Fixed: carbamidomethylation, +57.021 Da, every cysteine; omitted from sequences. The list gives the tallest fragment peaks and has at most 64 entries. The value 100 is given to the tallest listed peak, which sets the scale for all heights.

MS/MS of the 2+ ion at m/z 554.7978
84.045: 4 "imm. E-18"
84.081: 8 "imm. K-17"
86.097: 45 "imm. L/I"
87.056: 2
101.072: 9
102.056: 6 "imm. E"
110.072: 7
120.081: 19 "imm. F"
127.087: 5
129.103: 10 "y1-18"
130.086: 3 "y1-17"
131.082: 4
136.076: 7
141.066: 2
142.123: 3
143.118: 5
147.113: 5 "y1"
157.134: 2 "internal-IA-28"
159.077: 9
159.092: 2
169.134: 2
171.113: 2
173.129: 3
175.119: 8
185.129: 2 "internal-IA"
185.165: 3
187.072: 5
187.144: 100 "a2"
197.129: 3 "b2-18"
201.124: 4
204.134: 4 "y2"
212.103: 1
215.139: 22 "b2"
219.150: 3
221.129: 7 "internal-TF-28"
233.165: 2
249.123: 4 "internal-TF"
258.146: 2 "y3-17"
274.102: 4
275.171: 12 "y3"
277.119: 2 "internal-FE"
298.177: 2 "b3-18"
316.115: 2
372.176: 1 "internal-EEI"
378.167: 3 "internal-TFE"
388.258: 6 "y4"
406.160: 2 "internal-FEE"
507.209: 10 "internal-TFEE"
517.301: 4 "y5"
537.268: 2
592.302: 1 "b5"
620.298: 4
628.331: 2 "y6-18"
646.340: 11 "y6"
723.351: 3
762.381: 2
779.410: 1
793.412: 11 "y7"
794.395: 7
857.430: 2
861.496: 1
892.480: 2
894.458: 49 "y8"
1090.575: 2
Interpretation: TITFEEIAGK, probability 99%
Modifications: none
Theoretical neutral mass: 1107.5812 Da
Share of listed intensity explained: 75%
Bond coverage: 8 of 9
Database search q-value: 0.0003
Measured neutral mass: 1107.581 Da
Order not shown by the fragments: T1-I2

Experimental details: The sample is from Enterobacter cloacae. The study tests whether the membrane-permeabilizing enhancer NV716 lets oxadiazolone (OX) and cyclipostin/cyclophostin (CyC) inhibitors act on Enterobacter cloacae. It identifies their protein targets by click-chemistry activity-based protein profiling. Cultures were treated with alkyne probes iBPyneOX or CyC32yne plus NV716, or DMSO plus NV716 as the control. Biotin-clicked proteins were enriched on streptavidin and compared by label-free quantification. Recorded for this sample: strain: ATCC 23355; material: cell lysate; extract: streptavidin enrichment of click-labelled proteins. Digested with trypsin. For these measurements the instrument was Q Exactive Plus. Fragment m/z values are singly charged equivalents where a charge could be assigned, and as recorded otherwise.